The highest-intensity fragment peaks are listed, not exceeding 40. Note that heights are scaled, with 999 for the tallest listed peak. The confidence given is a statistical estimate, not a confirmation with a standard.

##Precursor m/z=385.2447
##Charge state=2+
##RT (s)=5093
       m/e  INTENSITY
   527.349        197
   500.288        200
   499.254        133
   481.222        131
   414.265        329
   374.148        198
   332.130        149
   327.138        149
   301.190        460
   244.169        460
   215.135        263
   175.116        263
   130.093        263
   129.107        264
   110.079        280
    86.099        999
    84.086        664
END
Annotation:
y(2) +PK 244.169
y(3) +G 301.190
y(4) +L 414.265
y(5) +L 527.349
a(2) 215.135
Proposed peptide: ELLLGPK
Estimated confidence: toss-up, 50%
Not ruled out: EILLGPK, toss-up, 50%

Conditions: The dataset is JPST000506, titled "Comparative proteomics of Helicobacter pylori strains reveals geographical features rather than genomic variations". Conditions of this sample: organism: Helicobacter pylori. The protease used was trypsin.